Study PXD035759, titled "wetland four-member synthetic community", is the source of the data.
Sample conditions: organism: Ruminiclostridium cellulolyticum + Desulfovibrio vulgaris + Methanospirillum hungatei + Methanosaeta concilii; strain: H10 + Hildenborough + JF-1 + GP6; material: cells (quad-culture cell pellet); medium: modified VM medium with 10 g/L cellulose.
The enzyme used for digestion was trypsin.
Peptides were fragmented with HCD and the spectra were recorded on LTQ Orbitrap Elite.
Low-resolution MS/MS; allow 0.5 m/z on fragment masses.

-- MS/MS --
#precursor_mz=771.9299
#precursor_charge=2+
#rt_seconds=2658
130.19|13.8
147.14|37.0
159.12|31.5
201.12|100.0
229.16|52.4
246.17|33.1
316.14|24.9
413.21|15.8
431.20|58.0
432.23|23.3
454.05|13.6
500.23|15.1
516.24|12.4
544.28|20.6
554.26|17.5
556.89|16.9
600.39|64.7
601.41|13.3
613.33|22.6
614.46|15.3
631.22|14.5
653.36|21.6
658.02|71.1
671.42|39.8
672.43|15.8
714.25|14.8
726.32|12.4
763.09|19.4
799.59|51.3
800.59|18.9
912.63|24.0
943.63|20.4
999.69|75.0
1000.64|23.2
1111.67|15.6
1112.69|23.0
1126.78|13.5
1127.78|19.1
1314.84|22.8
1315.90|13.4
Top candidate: DISDISIKAPAWVK (secure)
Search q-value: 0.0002 | Source protein: Glucanase (Ccel_0734, B8I7V6) | Residues: 566-579 | Protein's organism: Ruminiclostridium cellulolyticum | Observed mass: 1541.845 Da | Residues the ladder does not order: D1-I2, P10-A11
Identified fragments:
130.19 y1-NH3
147.14 y1
159.12 Imm-W
201.12 a2
229.16 b2
246.17 y2
316.14 b3
413.21 b4-H2O
431.20 b4
500.23 y9²⁺
516.24 a5
544.28 b5
556.89 y10²⁺
600.39 y5
601.41 y5 isotope
613.33 b6-H2O
631.22 b6
653.36 y6-H2O
658.02 y12²⁺
671.42 y6
672.43 y6 isotope
726.32 b7-H2O
763.09 parent-H2O²⁺
799.59 y7
800.59 y7 isotope
912.63 y8
943.63 b9
999.69 y9
1000.64 y9 isotope
1111.67 b11
1112.69 y10
1314.84 y12
1315.90 y12 isotope